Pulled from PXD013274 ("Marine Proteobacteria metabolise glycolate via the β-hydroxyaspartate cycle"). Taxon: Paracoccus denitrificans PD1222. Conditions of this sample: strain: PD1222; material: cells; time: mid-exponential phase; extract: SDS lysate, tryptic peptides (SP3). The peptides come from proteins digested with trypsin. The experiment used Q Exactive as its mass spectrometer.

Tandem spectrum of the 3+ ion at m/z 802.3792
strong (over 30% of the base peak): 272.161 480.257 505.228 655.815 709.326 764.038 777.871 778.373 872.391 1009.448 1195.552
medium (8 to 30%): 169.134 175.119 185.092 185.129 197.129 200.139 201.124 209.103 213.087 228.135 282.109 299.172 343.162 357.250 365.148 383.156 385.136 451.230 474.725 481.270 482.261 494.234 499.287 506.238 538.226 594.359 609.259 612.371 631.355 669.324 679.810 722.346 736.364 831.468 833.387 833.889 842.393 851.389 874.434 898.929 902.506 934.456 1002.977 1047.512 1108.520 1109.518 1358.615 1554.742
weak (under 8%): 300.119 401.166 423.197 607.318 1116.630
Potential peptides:
1. DPSTHALEPVYSVHYNDYAAR | very high
Mods: none; Theoretical neutral mass: 2404.1084 Da; Explained intensity: 68%; Cleavages seen: 17 of 20; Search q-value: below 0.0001; Precursor neutral mass: 2404.116 Da; Order not shown by the fragments: N16-D17, Y18-A20
Assigned peaks: y1 = 175.119; y4 = 480.257; y6 = 709.326; y7 = 872.391; y8 = 1009.448; y8++ = 505.228; y9 = 1108.520; y10 = 1195.552; y11 = 1358.615; y11++ = 679.810; y13 = 1554.742; y13++ = 777.871; y14++ = 842.393; y15++ = 898.929; y16++ = 934.456; y17++ = 1002.977; y20+++ = 764.038; b2 = 213.087; b3 = 300.119; b4 = 401.166; b5 = 538.226; b6 = 609.259; b7 = 722.346; b8 = 851.389; b9++ = 474.725; b10 = 1047.512; b3-H2O = 282.109; b4-H2O = 383.156; b8-H2O = 833.387; a2 = 185.092; internal-PV-CO = 169.134; internal-AL = 185.129; internal-PV = 197.129; internal-HA = 209.103; internal-PSTH = 423.197; internal-HALE = 451.230; internal-PSTHA = 494.234; internal-PSTHAL = 607.318; y13++ M+1 = 778.373